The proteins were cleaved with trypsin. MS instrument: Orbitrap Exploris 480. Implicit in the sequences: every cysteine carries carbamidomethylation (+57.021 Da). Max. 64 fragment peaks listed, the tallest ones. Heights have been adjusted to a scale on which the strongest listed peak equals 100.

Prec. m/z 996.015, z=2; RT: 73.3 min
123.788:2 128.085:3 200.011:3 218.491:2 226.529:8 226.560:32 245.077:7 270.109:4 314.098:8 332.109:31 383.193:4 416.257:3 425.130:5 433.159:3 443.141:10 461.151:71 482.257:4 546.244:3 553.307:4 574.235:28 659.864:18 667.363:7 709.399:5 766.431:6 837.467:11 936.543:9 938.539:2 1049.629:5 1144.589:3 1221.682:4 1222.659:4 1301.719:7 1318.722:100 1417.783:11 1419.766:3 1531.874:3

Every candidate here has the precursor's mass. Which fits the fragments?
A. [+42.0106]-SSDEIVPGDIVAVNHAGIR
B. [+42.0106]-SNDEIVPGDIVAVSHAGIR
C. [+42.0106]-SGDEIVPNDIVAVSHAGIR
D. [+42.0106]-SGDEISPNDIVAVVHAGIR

Which one? A, [+42.0106]-SSDEIVPGDIVAVNHAGIR.

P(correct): 0.99
Fragment assignments: {"1318.722": "y13", "461.151": "b4", "332.109": "b3", "574.235": "b5", "659.864": "y13 2+", "1417.783": "y14", "837.467": "y8", "443.141": "b4-H2O", "936.543": "y9", "314.098": "b3-H2O", "245.077": "int. DE", "667.363": "y6", "766.431": "y7", "709.399": "y14 2+", "1049.629": "y10", "270.109": "int. PGD", "383.193": "int. PGDI", "482.257": "int. PGDIV", "433.159": "a4", "546.244": "a5", "416.257": "y4"}